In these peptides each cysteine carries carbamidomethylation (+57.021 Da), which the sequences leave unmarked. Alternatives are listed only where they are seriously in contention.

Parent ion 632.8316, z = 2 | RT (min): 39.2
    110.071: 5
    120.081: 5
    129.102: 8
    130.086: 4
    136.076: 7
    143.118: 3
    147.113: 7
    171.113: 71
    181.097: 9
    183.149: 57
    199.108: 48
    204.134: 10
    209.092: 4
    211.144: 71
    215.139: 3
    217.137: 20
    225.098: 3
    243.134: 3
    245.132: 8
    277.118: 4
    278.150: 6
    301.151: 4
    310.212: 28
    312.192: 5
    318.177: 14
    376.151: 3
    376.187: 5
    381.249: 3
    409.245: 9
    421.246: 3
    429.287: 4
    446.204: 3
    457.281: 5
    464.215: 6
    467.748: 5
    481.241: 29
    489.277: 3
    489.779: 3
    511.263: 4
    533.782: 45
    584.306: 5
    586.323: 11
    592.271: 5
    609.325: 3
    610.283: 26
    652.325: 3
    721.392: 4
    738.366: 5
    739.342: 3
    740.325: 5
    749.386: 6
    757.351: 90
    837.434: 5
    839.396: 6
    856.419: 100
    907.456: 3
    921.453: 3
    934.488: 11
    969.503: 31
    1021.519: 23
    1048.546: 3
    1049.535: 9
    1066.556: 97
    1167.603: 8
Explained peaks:
y1 +K	147.113
y2 +G	204.134
y3 +N	318.177
y4 +Y	481.241
y5 +E	610.283
y6 +F	757.351
y7 +V	856.419
y8 +L	969.503
y9 +P	1066.556
y9++	533.782
y10 +T	1167.603
y10++	584.306
b2 +PT	199.108
b4 +PL	409.245
y1-H2O	129.102
y1-NH3	130.086
y3-NH3	301.151
y4-NH3	464.215
y5-H2O	592.271
y6-H2O	739.342
y6-NH3	740.325
y7-NH3	839.396
y9-H2O	1048.546
y9-NH3	1049.535
b2-H2O	181.097
b3-H2O	278.150
a2	171.113
a4	381.249
int PL-CO	183.149
int PL	211.144
int FE	277.118
int PLV	310.212
int TPL	312.192
int VFE	376.187
int PLVF	457.281
int PLVFE	586.323
int PLVFEY	749.386
imm. F	120.081
imm. Y	136.076
Shortlist:
  PTPLVFEYNGK (very strong)
Modified residues: none
Formula: C60H89N13O17
Monoisotopic mass: 1263.6499 Da
Error: -1.0 ppm
Residues whose order the peaks leave open: none

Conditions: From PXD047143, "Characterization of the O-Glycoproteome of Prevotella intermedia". Sample source (organism): Prevotella intermedia ATCC 25611 = DSM 20706. Proteins were cut into peptides with trypsin. Instrument used: Orbitrap Fusion Lumos.